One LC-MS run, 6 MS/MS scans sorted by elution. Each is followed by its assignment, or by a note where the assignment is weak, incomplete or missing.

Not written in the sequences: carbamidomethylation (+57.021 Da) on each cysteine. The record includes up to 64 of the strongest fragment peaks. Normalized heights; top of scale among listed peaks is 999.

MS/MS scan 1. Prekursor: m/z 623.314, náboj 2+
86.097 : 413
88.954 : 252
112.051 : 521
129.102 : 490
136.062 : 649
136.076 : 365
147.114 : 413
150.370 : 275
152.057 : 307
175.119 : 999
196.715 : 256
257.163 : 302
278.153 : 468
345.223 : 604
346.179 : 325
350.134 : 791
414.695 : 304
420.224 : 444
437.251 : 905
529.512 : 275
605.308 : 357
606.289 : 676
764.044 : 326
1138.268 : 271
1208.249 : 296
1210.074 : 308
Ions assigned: no ion series assigned
Likeliest peptide: none found

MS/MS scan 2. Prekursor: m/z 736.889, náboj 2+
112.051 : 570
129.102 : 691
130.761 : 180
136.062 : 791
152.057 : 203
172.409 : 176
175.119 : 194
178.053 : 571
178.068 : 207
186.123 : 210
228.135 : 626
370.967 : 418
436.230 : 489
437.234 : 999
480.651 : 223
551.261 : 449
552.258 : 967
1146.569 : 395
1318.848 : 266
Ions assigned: no ion series assigned
Likeliest peptide: unknown

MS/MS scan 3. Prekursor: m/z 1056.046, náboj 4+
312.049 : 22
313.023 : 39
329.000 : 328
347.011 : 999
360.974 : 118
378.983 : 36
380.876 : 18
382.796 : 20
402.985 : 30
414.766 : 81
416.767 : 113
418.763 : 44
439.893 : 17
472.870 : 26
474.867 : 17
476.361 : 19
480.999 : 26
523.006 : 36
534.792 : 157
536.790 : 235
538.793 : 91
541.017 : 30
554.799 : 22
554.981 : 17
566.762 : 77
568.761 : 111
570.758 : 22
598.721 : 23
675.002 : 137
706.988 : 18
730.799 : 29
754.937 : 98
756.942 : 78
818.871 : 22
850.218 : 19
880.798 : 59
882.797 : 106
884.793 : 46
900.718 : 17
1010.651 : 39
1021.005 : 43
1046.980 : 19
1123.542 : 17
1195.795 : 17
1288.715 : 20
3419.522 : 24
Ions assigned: no ion series assigned
Likeliest peptide: none found

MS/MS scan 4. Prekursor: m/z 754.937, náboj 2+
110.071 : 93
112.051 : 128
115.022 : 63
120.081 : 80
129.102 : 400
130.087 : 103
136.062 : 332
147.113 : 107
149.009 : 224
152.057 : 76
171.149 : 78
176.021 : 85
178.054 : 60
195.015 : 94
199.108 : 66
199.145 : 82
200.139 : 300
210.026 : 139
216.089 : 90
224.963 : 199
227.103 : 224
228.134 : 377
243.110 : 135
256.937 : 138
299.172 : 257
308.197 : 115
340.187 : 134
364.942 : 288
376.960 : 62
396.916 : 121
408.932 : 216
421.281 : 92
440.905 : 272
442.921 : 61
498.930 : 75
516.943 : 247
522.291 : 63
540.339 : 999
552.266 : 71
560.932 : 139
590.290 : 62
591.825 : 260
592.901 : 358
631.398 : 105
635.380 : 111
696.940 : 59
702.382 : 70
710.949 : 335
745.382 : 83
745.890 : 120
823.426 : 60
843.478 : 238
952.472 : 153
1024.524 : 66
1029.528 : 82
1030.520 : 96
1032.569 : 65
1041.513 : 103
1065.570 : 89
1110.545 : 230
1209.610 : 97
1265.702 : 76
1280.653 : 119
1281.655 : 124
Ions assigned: no ion series assigned
Likeliest peptide: unassigned

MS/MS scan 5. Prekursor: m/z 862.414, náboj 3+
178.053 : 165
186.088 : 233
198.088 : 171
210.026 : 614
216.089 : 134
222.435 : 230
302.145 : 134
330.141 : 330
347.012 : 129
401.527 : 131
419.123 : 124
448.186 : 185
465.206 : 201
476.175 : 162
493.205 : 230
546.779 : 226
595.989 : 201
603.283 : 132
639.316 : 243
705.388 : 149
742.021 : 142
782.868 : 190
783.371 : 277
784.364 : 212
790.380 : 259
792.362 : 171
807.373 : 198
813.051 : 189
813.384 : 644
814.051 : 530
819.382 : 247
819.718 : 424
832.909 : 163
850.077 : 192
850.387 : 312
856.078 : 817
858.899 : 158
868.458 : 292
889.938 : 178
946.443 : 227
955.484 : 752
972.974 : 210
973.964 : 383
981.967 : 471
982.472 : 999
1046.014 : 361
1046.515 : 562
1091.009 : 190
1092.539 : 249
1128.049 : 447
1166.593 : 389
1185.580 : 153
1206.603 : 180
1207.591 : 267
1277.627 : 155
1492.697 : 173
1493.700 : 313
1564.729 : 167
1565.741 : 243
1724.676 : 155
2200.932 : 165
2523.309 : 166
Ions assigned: no ion series assigned
Likeliest peptide: no peptide assigned
Several fragments fit a peptide of similar m/z: GSANYKANNVATDANHSYTSRVDK [z=3] - b4 330.141, b5 493.205, y6 705.388, y7 868.458, y8 955.484, y9 1092.539, y11 1277.627, y13 1493.700, y14 1564.729

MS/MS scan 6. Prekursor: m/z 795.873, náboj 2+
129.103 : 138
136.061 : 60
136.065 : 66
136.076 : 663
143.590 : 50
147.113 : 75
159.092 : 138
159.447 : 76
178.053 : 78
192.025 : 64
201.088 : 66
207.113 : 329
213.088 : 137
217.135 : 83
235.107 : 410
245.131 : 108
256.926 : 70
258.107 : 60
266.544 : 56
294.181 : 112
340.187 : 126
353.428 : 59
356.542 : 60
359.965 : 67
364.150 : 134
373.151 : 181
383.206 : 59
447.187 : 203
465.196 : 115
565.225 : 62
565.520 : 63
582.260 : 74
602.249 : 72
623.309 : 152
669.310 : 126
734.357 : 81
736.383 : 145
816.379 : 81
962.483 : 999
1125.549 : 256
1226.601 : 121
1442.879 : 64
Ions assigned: no ion series assigned
Likeliest peptide: unassigned
Several fragments fit a peptide of similar m/z: YAETYPELAEEFK [z=2] - y1 147.113, b2 235.107, y2 294.181, b3 364.150, b4 465.196, y6 736.383, y8 962.483, y9 1125.549, y10 1226.601

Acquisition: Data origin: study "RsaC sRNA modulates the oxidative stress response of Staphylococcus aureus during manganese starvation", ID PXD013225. The sample under study is from Staphylococcus aureus. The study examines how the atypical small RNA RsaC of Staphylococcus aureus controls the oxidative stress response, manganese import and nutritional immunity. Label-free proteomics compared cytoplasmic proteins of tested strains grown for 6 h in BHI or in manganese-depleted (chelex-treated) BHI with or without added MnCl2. Cytoplasmic protein extracts from cells grown 6 h, trypsin digestion, label-free spectral count nanoLC-MS/MS (TripleTOF 5600 or Q Exactive), in triplicate. Digestion enzyme: trypsin.